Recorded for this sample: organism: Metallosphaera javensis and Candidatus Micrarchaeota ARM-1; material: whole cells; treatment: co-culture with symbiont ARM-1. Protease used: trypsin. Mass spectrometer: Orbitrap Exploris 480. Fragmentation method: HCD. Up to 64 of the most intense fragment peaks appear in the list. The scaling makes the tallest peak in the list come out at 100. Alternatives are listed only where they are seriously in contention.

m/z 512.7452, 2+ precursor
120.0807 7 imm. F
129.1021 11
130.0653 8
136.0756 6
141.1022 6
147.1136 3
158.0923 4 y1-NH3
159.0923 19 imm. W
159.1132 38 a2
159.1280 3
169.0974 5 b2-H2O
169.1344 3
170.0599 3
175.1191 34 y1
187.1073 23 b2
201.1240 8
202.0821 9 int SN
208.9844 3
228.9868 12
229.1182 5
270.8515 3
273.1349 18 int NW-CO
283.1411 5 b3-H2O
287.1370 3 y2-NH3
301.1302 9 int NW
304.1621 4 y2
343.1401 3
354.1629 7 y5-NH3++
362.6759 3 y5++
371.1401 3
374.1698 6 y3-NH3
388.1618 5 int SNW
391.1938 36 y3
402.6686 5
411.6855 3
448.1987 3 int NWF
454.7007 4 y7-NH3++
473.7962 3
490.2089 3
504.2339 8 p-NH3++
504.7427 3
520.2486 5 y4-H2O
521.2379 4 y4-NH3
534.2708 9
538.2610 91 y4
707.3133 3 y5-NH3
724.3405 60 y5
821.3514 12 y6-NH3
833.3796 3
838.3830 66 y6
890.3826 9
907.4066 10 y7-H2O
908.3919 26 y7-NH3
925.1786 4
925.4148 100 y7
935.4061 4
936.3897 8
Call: VSNWFSER, confident
Chemical formula: C46H65N13O14 | Matched intensity: 82% | Bond coverage: 7 of 7 | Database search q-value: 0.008